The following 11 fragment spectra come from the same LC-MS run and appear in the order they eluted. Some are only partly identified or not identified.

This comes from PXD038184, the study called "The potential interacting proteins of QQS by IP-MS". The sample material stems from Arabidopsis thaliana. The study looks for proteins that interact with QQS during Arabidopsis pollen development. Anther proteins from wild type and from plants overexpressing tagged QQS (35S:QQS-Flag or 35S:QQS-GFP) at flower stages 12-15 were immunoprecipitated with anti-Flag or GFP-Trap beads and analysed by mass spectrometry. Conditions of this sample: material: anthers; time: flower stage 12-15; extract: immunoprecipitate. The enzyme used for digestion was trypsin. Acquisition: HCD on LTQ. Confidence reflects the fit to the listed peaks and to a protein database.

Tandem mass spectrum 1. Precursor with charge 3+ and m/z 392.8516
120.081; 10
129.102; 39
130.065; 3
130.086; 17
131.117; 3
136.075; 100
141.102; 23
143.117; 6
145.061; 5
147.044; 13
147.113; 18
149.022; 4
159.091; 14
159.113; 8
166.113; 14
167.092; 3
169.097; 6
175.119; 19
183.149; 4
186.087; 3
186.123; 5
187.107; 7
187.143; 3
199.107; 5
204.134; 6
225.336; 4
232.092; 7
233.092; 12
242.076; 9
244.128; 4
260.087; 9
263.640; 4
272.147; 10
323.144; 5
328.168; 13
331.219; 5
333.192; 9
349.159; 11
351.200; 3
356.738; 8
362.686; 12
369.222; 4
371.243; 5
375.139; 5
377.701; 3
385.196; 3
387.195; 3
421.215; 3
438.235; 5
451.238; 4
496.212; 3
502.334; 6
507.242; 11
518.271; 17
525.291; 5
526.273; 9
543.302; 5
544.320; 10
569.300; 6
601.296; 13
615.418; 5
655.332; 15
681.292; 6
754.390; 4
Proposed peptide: YD(cam)SVHGQWK
Probability: 0.70
Other candidates: (cam)-YDSVHGQWK, probability 0.20
Assignments, assuming the first: y1 147.113, y2 333.192, y4 518.271, y5 655.332, y5^2+ 328.168, y6^2+ 377.701, y7^2+ 421.215, y8^2+ 507.242, y1-H2O 129.102, y1-NH3 130.086, internal-HGQ 323.144, internal-D(cam)SVH 496.212, immonium Y 136.075, immonium W 159.091

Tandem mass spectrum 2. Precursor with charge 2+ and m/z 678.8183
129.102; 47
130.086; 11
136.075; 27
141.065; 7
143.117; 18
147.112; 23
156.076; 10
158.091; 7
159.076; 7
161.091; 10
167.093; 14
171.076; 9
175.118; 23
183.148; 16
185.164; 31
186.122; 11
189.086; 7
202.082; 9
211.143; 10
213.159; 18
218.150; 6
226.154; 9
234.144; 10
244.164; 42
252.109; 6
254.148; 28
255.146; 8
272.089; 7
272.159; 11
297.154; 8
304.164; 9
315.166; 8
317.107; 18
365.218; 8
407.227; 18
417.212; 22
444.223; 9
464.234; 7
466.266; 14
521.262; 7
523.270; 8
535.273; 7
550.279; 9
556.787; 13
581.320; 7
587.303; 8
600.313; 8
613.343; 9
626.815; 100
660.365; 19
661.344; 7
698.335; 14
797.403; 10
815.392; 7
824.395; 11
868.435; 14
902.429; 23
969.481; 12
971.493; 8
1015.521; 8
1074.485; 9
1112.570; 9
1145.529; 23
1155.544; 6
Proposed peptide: (cam)-SGDATAVYASTEK
Probability: 0.65
Other candidates: other, probability 0.35
Assignments: y1 147.112, y4 464.234, y5 535.273, y6 698.335, y7 797.403, y8 868.435, y9 969.481, y11 1155.544, b2 202.082, b3 317.107, y1-H2O 129.102, y1-NH3 130.086, immonium Y 136.075

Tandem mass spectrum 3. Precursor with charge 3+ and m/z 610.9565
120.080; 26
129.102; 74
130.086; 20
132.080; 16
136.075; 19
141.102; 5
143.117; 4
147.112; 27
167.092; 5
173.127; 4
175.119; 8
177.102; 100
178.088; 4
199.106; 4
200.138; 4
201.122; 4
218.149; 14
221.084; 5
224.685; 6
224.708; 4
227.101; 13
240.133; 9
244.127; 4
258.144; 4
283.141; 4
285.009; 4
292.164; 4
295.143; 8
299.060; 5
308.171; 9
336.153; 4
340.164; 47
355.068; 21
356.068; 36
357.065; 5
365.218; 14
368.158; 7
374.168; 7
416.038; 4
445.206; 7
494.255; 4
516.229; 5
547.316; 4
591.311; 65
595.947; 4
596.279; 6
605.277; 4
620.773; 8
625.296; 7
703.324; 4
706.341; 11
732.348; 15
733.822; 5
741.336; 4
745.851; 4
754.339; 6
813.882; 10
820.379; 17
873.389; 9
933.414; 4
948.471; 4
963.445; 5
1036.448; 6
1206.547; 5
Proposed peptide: (cam)-FYKEEEKNDPEFAK
Probability: 0.85
Other candidates: other, probability 0.15
Monoisotopic mass: 1829.8472 Da; Precursor error: +0.3 ppm; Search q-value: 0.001; Residues whose order the peaks leave open: K3-E4
Assignments: y1 147.112, y2 218.149, y3 365.218, y4 494.255, y5 591.311, y6 706.341, y7 820.379, y8 948.471, y10 1206.547, y12^2+ 732.348, y13^2+ 813.882, b2 368.158, b4 625.296, b5 754.339, b9^2+ 620.773, b11^2+ 733.822, y1-H2O 129.102, y1-NH3 130.086, y2-H2O 200.138, y2-NH3 201.122, a1 177.102, a2 340.164, precursor-NH3^3+ 605.277, internal-PE-CO 199.106, internal-PE 227.101, internal-KE-H2O 240.133, internal-KE 258.144, internal-YK 292.164, internal-PEF 374.168, internal-PEFA 445.206, internal-KEEE 516.229, immonium F 120.080, immonium Y 136.075

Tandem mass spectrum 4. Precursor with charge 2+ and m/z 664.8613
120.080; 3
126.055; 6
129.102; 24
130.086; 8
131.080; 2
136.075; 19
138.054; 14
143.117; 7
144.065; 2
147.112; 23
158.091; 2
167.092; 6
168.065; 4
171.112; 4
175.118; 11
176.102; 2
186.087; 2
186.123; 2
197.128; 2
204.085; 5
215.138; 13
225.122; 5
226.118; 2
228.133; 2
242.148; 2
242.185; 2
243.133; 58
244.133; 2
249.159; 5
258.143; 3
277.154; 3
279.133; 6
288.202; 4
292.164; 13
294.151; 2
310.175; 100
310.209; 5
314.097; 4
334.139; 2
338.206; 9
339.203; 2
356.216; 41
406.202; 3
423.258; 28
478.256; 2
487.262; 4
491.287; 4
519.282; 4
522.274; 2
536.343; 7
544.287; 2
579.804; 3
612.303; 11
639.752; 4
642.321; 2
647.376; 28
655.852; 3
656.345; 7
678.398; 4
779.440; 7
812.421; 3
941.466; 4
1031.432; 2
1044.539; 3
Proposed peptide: AVANH(cam)TTAAFIR
Probability: 0.40
Other candidates: other, probability 0.60
Assignments: y1 175.118, y2 288.202, y6 678.398, y7 779.440, y8^2+ 487.262, y9^2+ 544.287, y10^2+ 579.804, b2 171.112, b3 242.148, y1-NH3 158.091, y8-H2O^2+ 478.256, a2 143.117, precursor-H2O^2+ 655.852, precursor-NH3^2+ 656.345, immonium F 120.080

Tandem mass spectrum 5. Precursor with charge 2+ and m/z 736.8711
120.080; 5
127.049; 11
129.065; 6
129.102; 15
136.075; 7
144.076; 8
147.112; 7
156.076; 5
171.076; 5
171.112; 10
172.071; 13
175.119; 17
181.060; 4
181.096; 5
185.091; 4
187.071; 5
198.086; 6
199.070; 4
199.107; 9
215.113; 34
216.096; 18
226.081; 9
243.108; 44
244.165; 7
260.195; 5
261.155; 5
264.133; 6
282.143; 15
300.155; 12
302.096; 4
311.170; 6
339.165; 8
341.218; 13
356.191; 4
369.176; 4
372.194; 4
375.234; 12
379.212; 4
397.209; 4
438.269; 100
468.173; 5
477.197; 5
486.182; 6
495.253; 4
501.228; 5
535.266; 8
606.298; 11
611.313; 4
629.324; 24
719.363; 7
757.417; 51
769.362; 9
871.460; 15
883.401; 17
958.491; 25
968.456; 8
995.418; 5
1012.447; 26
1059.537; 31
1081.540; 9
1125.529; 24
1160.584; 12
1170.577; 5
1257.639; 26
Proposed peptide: TNPTTSNPE(cam)VSIR
Probability: 0.70
Other candidates: other, probability 0.30
Assignments: y1 175.119, y3 375.234, y6 757.417, y6^2+ 379.212, y7 871.460, y8 958.491, y9 1059.537, y10 1160.584, y11 1257.639, y11^2+ 629.324, b2 216.096, b2-H2O 198.086, b2-NH3 199.070, internal-PTT-H2O 282.143, internal-PTT 300.155, internal-PTTSN 501.228

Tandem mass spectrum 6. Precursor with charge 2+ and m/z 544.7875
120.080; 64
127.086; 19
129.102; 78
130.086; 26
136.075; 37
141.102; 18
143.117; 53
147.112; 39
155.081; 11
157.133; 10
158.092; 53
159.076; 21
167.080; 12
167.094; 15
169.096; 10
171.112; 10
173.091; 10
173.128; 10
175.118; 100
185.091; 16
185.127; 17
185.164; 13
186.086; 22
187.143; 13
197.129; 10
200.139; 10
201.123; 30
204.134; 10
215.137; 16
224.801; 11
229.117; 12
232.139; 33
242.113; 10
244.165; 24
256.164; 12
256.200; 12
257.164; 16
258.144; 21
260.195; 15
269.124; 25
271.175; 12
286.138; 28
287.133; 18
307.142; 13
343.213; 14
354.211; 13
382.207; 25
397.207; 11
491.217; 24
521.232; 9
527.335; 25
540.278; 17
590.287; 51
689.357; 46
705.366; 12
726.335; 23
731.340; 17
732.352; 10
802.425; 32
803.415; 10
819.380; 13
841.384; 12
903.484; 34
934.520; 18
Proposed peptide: (cam)-GATLVVSGDGR
Probability: 0.70
Other candidates: other, probability 0.30
Assignments: y1 175.118, y2 232.139, y5 491.217, y6 590.287, y7 689.357, y9 903.484, b2 186.086, b3 287.133, b3-H2O 269.124, b4-H2O 382.207, a2 158.092

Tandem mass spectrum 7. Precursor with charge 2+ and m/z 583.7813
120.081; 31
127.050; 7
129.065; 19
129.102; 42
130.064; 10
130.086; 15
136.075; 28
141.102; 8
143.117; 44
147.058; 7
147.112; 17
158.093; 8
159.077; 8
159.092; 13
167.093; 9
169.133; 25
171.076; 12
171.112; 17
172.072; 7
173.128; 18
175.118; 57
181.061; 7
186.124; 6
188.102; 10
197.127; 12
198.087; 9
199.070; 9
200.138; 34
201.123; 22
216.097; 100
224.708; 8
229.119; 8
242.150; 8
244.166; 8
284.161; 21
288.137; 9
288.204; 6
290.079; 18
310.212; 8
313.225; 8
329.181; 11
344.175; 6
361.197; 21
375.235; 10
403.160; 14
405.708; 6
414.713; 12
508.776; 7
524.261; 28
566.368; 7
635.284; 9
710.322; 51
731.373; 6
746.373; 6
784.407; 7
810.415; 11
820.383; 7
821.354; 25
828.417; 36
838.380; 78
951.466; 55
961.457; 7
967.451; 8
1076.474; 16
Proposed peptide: TNIQE(cam)YWR
Probability: 0.75
Other candidates: other, probability 0.25
Assignments: y1 175.118, y2 361.197, y3 524.261, y4 710.322, y5 838.380, y6 951.466, b2 216.097, b3 329.181, y1-NH3 158.093, y2-NH3 344.175, y5-NH3 821.354, b2-H2O 198.087, b2-NH3 199.070, a2 188.102, internal-IQ 242.150, immonium Y 136.075, immonium W 159.092

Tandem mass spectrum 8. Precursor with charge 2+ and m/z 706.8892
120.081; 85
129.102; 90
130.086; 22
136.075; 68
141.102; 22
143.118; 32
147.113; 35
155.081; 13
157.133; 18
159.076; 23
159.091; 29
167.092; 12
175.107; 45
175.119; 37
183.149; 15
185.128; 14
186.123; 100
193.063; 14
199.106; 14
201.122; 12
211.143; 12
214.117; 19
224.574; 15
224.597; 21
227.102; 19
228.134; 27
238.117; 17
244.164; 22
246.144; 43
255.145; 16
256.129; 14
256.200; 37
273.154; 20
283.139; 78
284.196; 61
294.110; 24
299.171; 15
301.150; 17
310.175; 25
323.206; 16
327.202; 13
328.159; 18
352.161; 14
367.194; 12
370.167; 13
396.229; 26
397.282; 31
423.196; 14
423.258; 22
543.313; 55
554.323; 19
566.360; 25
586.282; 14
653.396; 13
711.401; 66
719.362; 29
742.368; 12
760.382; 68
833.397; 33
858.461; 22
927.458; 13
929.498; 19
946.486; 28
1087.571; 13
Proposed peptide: AAALNIVPTSTGAAK(fo)
Probability: 0.35
Other candidates: other, probability 0.65
Assignments: y1 175.107, y2 246.144, y8 760.382, b3 214.117, b4 327.202, b6 554.323, b7 653.396, y2-H2O 228.134, y3-H2O 299.171, y8-H2O 742.368, a3 186.123

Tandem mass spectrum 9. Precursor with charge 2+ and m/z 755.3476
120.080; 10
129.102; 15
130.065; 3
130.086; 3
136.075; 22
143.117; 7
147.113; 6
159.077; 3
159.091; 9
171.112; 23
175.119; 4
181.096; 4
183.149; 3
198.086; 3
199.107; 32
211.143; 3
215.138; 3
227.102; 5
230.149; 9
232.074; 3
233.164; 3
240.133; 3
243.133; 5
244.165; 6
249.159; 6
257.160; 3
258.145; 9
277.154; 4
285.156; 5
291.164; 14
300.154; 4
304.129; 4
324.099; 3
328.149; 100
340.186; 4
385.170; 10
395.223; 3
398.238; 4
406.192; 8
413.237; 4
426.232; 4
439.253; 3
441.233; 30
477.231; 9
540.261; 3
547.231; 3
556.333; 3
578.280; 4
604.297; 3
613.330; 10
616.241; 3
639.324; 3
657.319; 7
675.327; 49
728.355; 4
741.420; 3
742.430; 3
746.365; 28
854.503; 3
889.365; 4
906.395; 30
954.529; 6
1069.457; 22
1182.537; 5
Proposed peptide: (fo)-GIELYC(cam)APTADGSK
Probability: 0.90
Monoisotopic mass: 1508.6817 Da; Precursor error: -0.7 ppm; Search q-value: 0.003; Residues whose order the peaks leave open: G1-I2, G12-S13
Assignments: y1 147.113, y3 291.164, y4 406.192, y5 477.231, y6 578.280, y7 675.327, y8 746.365, y9 906.395, y10 1069.457, y11 1182.537, b2 199.107, b3 328.149, b4 441.233, b5 604.297, y1-H2O 129.102, y1-NH3 130.086, y7-H2O 657.319, y8-H2O 728.355, y9-NH3 889.365, b2-H2O 181.096, a2 171.112, a3 300.154, a4 413.237, internal-IE-CO 215.138, internal-C(cam)A 232.074, internal-IE 243.133, internal-LY-CO 249.159, internal-LY 277.154, internal-YC(cam) 324.099, internal-PTAD 385.170, immonium Y 136.075

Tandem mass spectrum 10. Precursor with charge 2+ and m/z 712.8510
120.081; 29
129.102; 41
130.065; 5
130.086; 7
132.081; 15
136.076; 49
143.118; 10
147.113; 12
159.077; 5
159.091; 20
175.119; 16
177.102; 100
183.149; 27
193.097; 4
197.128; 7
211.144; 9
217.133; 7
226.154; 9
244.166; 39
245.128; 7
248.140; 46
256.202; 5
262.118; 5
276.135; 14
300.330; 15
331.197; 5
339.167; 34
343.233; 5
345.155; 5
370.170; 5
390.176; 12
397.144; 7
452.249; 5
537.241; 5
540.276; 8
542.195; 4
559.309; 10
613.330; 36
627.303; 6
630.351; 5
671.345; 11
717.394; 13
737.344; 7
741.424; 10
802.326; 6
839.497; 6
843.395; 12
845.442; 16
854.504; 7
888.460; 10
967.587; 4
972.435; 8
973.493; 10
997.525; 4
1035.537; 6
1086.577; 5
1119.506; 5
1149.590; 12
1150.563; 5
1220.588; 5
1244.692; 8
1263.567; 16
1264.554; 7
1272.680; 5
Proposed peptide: (cam)-FANFSIESEVPK
Probability: 0.35
Other candidates: other, probability 0.65
Assignments: y1 147.113, y2 244.166, y3 343.233, y5 559.309, y8 888.460, y9 1035.537, y10 1149.590, b2 276.135, b3 390.176, b4 537.241, y1-H2O 129.102, y1-NH3 130.086, y2-H2O 226.154, a1 177.102, a2 248.140, immonium F 120.081

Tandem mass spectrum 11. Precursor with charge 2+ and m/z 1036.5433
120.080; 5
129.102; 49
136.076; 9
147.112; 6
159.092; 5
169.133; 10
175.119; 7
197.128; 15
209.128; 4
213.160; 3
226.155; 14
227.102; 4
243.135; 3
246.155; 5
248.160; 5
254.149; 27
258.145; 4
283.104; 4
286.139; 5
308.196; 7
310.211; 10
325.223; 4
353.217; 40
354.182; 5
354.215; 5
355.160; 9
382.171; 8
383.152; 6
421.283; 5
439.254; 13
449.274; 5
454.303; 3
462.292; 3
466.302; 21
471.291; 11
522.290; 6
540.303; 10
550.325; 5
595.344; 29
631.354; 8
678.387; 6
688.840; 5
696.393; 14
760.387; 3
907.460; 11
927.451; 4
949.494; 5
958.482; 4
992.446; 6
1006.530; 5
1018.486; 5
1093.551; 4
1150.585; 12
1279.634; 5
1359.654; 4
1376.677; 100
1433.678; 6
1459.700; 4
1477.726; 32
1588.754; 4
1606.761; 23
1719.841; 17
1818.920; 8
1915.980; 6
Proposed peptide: (cam)-VPVLETPEGSVFESNAIAR
Probability: 0.85
Other candidates: other, probability 0.15
Monoisotopic mass: 2071.0586 Da; Precursor error: +6.5 ppm; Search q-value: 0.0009; Residues whose order the peaks leave open: S14-I17
Assignments: y1 175.119, y2 246.155, y6 631.354, y7 760.387, y8 907.460, y9 1006.530, y10 1093.551, y11 1150.585, y12 1279.634, y13 1376.677, y13^2+ 688.840, y14 1477.726, y15 1606.761, y16 1719.841, y17 1818.920, y18 1915.980, y18^2+ 958.482, b2 254.149, b3 353.217, b4 466.302, b5 595.344, b6 696.393, y13-NH3 1359.654, y14-H2O 1459.700, y15-H2O 1588.754, y18-H2O^2+ 949.494, b6-H2O 678.387, a1 129.102, a2 226.155, a3 325.223, internal-PV-CO 169.133, internal-PV 197.128, internal-VL 213.160, internal-PE 227.102, internal-LE 243.135, internal-PVL 310.211, internal-PVLE 439.254, internal-PVLET 540.303, immonium F 120.080